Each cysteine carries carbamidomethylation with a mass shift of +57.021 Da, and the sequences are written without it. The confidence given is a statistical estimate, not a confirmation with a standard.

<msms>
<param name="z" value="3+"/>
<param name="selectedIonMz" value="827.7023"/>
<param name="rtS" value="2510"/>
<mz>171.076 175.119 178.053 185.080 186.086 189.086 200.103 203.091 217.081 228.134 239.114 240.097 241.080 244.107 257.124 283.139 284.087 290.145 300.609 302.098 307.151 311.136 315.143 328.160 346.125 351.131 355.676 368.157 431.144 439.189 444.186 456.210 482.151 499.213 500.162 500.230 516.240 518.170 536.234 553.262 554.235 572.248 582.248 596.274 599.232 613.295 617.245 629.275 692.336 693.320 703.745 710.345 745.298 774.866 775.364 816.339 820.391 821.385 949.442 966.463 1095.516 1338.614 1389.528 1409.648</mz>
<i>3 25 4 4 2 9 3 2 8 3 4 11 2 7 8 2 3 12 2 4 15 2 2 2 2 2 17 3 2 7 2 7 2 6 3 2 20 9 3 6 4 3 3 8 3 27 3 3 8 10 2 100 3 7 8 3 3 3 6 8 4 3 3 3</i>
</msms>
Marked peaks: y(1) 175.119 | int GQ 186.086 | a(2) 189.086 | int QA 200.103 | b(2) 217.081 | int VQ 228.134 | int GW 244.107 | int QQ 257.124 | int EGD-H2O 284.087 | y(2) 290.145 | int EGD 302.098 | y(5)++ 307.151 | int AGW 315.143 | int QAAG 328.160 | b(3) 346.125 | y(6)++ 355.676 | int EEGD 431.144 | int WEQ 444.186 | y(4)-NH3 499.213 | b(5)-H2O 500.162 | y(4) 516.240 | b(5) 518.170 | int PPPED 536.234 | int WEQQ 572.248 | y(5)-NH3 596.274 | b(6)-H2O 599.232 | y(5) 613.295 | b(6) 617.245 | y(6)-H2O 692.336 | y(6)-NH3 693.320 | y(6) 710.345 | b(7) 745.298 | b(8) 816.339 | y(7)-H2O 820.391 | y(7)-NH3 821.385 | y(8)-NH3 949.442 | y(8) 966.463 | y(9) 1095.516 | y(11) 1338.614 | y(12) 1409.648
Possible identities:
#1 SEEGDVQAAGQAGWEQQPPPEDR | near certain, 99%
Elemental formula: C103H153N31O41
Calculated mass: 2480.0840 Da
Precursor error: +0.4 ppm
Bonds covered: 15 of 22
Protein: Zygote arrest protein 1 (Zar1, Q80SU3)
Residues: 186-208
Residues the ladder does not order: S1-E2, G4-D5, A9-Q11, G13-W14, P20-E21

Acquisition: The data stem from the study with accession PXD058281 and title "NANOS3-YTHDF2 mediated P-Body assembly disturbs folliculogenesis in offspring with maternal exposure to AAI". The sample was obtained from Mus musculus. Recorded for this sample: extract: DDX6 immunoprecipitation. Protease used: trypsin. Instrument: Q Exactive HF, HCD.